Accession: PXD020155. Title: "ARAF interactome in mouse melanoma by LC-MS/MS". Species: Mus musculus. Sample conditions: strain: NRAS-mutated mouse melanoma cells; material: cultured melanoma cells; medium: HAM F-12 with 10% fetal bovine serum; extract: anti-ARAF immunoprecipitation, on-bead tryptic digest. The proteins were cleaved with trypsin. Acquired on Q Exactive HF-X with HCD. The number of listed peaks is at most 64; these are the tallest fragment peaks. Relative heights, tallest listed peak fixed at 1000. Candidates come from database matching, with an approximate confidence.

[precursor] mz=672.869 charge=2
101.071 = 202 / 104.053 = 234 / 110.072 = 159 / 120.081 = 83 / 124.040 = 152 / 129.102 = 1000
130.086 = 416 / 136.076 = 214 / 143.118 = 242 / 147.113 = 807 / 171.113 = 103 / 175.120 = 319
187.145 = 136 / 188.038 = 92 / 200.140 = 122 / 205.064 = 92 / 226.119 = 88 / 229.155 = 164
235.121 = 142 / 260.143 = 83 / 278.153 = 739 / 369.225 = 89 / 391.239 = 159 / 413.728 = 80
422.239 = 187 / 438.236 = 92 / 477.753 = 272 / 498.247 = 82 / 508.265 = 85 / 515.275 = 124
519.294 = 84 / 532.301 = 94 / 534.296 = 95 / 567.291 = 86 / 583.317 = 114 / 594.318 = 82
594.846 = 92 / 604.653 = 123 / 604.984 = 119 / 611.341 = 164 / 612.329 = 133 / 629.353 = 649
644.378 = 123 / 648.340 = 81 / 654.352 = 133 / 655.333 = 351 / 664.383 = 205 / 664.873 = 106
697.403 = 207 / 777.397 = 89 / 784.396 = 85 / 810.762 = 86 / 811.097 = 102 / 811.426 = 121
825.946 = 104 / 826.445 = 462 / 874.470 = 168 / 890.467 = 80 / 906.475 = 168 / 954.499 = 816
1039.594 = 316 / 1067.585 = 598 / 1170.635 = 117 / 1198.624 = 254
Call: AVQRLEEQLMK
Certainty: high
Lower-ranked matches: none in contention
Theoretical neutral mass: 1343.7231 Da; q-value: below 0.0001
Fragment matches:
  101.071 immonium Q
  104.053 immonium M
  129.102 y1-H2O
  130.086 y1-NH3
  143.118 a2
  147.113 y1
  171.113 b2
  260.143 y2-H2O
  278.153 y2
  391.239 y3
  413.728 b7++
  477.753 b8++
  515.275 y8-NH3++
  519.294 y4
  534.296 b9++
  648.340 y5
  697.403 b6
  826.445 b7
  890.467 y7
  954.499 b8
  1039.594 a9
  1067.585 b9
  1170.635 a10
  1198.624 b10